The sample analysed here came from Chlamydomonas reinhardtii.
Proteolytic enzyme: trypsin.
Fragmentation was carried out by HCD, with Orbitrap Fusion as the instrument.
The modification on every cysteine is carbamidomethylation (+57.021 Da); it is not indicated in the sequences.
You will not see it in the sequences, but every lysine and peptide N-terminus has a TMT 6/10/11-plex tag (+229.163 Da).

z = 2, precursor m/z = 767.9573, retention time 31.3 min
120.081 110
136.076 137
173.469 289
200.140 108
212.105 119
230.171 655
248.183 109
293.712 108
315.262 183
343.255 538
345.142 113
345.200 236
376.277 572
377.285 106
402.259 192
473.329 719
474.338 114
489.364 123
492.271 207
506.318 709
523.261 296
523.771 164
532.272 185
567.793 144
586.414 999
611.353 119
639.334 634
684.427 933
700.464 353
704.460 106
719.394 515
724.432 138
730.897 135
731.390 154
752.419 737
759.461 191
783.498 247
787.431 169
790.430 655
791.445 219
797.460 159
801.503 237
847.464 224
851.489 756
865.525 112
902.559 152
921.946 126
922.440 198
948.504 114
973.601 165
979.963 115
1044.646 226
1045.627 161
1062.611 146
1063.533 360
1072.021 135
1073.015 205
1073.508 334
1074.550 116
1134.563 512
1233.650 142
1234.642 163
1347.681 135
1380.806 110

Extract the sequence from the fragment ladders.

For the precursor at m/z 767.9573 in charge state 2+, the neutral mass is 1533.900 Da.

y ladder, starting at 19.018 for water plus a proton, read from the C-terminus:
y1 376.277: +357.259 = K(+229.16)
y2 473.329: +97.052 = P
y4 684.427: +211.098 = a mass that would fit N + P
y5 783.498: +99.071 = V
Going from the last y ion to the whole peptide (MH+): 751.41 = a gap, not read here

b-ion series, N-terminus onward, starting at 1.007 (a proton):
b1 345.200: +344.193 = D with the terminal +229.16
b2 492.271: +147.071 = F
b3 639.334: +147.063 = F
b4 752.419: +113.085 = L/I
b5 851.489: +99.070 = V

Putting the steps together: DFFLV[gap 211.098]PK. This is not a full sequence. I and L are not distinguished.

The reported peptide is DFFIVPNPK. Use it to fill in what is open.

PN accounts for the 211.098 gap (calc. 211.096).
Whole peptide: calculated 1533.896 Da, measured 1533.900.

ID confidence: 0.99
Fragment assignments: 120.081 [imm F] | 230.171 [whole tag] | 345.200 [b1] | 376.277 [y1] | 473.329 [y2] | 492.271 [b2] | 639.334 [b3] | 684.427 [y4] | 752.419 [b4] | 783.498 [y5] | 851.489 [b5]